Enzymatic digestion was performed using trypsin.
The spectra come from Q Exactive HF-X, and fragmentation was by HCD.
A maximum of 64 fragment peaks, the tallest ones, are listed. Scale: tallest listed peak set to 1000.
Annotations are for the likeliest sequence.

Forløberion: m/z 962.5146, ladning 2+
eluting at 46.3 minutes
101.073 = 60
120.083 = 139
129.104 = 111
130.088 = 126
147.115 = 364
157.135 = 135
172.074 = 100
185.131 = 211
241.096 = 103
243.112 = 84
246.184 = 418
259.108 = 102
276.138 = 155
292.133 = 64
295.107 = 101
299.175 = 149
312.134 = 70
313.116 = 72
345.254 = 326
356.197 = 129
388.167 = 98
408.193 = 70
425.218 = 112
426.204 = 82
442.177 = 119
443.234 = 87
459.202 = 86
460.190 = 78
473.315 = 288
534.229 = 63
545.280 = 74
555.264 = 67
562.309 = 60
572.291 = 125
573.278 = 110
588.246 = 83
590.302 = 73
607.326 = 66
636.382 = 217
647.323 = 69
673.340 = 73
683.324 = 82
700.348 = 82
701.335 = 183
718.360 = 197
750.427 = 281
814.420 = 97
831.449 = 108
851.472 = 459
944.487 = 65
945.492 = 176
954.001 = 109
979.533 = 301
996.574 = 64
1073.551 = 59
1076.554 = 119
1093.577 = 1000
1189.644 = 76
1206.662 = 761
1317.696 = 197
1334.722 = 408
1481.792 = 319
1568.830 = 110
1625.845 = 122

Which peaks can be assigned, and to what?
147.12 is y(1) | 246.18 is y(2) | 345.25 is y(3) | 473.32 is y(4) | 636.38 is y(5) | 750.43 is y(6) | 851.47 is y(7) | 979.53 is y(8) | 1093.58 is y(9) | 1206.66 is y(10) | 1334.72 is y(11) | 1481.79 is y(12) | 1568.83 is y(13) | 1625.85 is y(14) | 185.13 is b(2) | 299.18 is b(3) | 356.20 is b(4) | 443.23 is b(5) | 590.30 is b(6) | 718.36 is b(7) | 831.45 is b(8) | 945.49 is b(9) | 1073.55 is b(10) | 129.10 is y(1)-H2O | 130.09 is y(1)-NH3 | 1076.55 is y(9)-NH3 | 1189.64 is y(10)-NH3 | 1317.70 is y(11)-NH3 | 425.22 is b(5)-H2O | 426.20 is b(5)-NH3 | 572.29 is b(6)-H2O | 573.28 is b(6)-NH3 | 700.35 is b(7)-H2O | 701.34 is b(7)-NH3 | 814.42 is b(8)-NH3 | 157.14 is a(2) | 562.31 is a(6) | 954.00 is precursor-NH3++ | 172.07 is internal-NG | 241.10 is internal-NGS-H2O | 243.11 is internal-NQ | 259.11 is internal-NGS | 276.14 is internal-FQ | 292.13 is internal-YQ | 101.07 is imm Q | 120.08 is imm F

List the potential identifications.
* IANGSFQLNQTNYQVVK	99%

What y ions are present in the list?
y1, y2, y3, y4, y5, y6, y7, y8, y9, y10, y11, y12, y13 and y14.

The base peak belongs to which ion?
m/z 1093.577 is labelled y(9), which refers to the last 9 residues (NQTNYQVVK), charge 1+.